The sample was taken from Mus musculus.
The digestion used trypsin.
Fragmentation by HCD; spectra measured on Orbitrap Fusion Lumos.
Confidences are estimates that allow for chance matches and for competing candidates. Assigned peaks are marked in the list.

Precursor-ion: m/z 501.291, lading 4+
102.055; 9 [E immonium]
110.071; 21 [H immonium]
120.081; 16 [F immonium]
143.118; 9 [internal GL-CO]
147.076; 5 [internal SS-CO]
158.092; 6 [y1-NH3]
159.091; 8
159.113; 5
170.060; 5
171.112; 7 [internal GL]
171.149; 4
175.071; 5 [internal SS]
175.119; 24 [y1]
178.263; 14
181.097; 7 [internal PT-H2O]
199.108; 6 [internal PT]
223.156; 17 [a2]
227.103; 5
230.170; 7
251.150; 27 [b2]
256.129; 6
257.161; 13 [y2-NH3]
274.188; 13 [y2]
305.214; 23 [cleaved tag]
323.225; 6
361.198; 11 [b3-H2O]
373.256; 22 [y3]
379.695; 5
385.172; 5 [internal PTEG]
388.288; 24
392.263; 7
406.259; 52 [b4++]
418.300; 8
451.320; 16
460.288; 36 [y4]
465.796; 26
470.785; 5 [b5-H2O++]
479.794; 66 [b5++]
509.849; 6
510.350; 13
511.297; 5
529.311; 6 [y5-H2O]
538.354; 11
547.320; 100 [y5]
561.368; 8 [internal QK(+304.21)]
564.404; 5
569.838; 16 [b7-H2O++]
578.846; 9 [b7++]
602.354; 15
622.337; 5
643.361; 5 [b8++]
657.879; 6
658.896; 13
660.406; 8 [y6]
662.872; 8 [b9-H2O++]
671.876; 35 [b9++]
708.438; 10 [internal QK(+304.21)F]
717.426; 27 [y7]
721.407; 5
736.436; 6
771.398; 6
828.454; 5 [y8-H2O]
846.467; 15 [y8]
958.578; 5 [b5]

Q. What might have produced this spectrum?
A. HLQK(+304.21)FPTEGLSSVVR 99%